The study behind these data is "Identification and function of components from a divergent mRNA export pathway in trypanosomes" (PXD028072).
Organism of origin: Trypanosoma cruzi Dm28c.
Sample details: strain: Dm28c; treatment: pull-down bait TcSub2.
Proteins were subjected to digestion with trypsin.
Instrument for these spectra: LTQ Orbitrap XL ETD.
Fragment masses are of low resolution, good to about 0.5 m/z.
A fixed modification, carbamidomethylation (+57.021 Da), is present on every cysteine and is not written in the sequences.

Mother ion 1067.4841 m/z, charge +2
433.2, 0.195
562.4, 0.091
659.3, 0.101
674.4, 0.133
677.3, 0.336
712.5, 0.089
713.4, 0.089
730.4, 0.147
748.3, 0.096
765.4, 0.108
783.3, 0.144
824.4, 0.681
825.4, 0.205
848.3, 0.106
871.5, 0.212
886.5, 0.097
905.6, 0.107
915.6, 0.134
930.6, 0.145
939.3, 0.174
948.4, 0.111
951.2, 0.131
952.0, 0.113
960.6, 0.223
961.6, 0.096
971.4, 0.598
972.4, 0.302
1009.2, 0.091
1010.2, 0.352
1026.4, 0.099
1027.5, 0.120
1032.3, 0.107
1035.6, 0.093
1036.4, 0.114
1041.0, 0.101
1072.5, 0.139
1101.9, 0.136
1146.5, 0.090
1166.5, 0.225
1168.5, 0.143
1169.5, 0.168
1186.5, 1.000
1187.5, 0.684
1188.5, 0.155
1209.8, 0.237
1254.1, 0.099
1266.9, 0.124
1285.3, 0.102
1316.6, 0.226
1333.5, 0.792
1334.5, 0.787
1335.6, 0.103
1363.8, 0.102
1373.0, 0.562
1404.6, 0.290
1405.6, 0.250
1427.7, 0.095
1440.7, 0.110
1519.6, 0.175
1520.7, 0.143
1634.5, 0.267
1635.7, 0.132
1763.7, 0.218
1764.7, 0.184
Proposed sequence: TIGVEDDAFNTFFS(fo)ETGAGK
Reliability: high
Elemental formula: C94H136N22O35
Measured neutral mass: 2132.954 Da
Order not shown by the fragments: T1-I2, G3-V4, S14-E15, T16-K20
Assignments: 433.2 is y5+; 677.3 is y7+; 730.4 is b7+; 783.3 is b8-H2O+; 824.4 is y8+; 825.4 is y8+ isotope; 948.4 is b9+; 960.6 is y18++; 971.4 is y9+; 972.4 is y9+ isotope; 1072.5 is y10+; 1146.5 is b11-NH3+; 1168.5 is y11-H2O+; 1186.5 is y11+; 1187.5 is y11+ isotope; 1333.5 is y12+; 1334.5 is y12+ isotope; 1404.6 is y13+; 1405.6 is y13+ isotope; 1519.6 is y14+; 1520.7 is y14+ isotope; 1634.5 is y15+; 1635.7 is y15+ isotope; 1763.7 is y16+; 1764.7 is y16+ isotope